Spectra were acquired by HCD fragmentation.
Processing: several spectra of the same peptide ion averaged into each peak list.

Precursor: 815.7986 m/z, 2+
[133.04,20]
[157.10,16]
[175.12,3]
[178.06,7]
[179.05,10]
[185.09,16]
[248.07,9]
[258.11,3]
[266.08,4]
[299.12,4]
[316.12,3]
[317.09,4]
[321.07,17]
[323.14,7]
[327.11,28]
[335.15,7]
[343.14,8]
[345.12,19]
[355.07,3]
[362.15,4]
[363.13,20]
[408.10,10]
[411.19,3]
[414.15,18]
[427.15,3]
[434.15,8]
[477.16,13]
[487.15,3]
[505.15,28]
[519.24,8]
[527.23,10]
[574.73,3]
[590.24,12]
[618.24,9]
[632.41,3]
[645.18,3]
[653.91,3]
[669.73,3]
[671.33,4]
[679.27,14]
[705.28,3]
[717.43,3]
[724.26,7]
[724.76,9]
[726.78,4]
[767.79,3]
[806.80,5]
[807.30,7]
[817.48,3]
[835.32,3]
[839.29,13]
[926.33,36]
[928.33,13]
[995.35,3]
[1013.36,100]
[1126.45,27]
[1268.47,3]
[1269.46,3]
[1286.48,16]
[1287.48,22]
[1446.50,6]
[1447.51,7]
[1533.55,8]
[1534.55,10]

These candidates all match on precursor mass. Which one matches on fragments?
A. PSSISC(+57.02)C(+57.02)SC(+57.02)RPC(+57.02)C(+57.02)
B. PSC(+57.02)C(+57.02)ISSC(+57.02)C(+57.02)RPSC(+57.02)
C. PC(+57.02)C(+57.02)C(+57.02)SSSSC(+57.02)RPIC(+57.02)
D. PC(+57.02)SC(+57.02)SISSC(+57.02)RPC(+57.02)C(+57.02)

The answer is B, PSC(+57.02)C(+57.02)ISSC(+57.02)C(+57.02)RPSC(+57.02).

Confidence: 99%
Labelled peaks: 179.05 -> y1 +C(+57.02) | 266.08 -> y2 +S | 363.13 -> y3 +P | 519.24 -> y4 +R | 679.27 -> y5 +C(+57.02) | 839.29 -> y6 +C(+57.02) | 926.33 -> y7 +S | 1013.36 -> y8 +S | 1126.45 -> y9 +I | 1286.48 -> y10 +C(+57.02) | 1446.50 -> y11 +C(+57.02) | 1533.55 -> y12 +S | 185.09 -> b2 +PS | 345.12 -> b3 +C(+57.02) | 505.15 -> b4 +C(+57.02) | 618.24 -> b5 +I | 705.28 -> b6 +S | 1268.47 -> b10 | 726.78 -> b12^2+ +PS | 248.07 -> y2-H2O | 995.35 -> y8-H2O | 1269.46 -> y10-NH3 | 327.11 -> b3-H2O | 487.15 -> b4-H2O | 157.10 -> a2 | 477.16 -> a4 | 590.24 -> a5 | 806.80 -> precursor-H2O^2+ | 321.07 -> internal C(+57.02)C(+57.02) | 408.10 -> internal SC(+57.02)C(+57.02) | 434.15 -> internal C(+57.02)C(+57.02)I | 133.04 -> immonium C(cam) | 807.30 -> precursor-H2O^2+ isotope | 1287.48 -> y10 isotope | 1447.51 -> y11 isotope | 1534.55 -> y12 isotope